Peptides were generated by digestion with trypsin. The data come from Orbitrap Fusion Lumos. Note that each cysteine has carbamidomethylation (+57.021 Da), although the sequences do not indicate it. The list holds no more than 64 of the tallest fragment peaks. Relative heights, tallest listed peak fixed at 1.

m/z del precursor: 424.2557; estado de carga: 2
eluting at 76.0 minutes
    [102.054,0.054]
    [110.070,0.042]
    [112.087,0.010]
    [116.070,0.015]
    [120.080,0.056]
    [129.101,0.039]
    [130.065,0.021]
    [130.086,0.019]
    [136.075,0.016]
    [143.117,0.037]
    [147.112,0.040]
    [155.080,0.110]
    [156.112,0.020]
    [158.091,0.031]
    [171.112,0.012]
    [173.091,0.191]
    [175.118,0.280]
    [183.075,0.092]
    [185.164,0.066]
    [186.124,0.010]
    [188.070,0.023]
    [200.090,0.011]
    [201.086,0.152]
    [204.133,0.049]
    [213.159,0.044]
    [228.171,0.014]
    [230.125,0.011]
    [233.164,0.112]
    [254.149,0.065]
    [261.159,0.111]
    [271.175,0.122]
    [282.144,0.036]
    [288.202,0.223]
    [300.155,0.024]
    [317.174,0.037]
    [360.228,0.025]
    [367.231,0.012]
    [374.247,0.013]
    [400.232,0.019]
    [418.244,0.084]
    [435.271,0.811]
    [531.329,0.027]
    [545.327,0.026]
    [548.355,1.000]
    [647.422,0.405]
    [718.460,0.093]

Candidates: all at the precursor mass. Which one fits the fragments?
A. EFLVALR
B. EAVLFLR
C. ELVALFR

The answer is B, EAVLFLR. Matches (b and y ions) = 3 for A, 8 for B and 3 for C.

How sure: 99%
Labelled peaks: 175.12 (y1 +R), 288.20 (y2 +L), 435.27 (y3 +F), 548.36 (y4 +L), 647.42 (y5 +V), 718.46 (y6 +A), 201.09 (b2 +EA), 300.16 (b3 +V), 158.09 (y1-NH3), 271.18 (y2-NH3), 418.24 (y3-NH3), 531.33 (y4-NH3), 183.08 (b2-H2O), 282.14 (b3-H2O), 102.05 (a1), 173.09 (a2), 143.12 (internal-AV-CO), 171.11 (internal-AV), 185.16 (internal-VL-CO), 213.16 (internal-VL), 233.16 (internal-LF-CO), 261.16 (internal-LF), 360.23 (internal-VLF), 112.09 (imm. R-NH3), 120.08 (imm. F)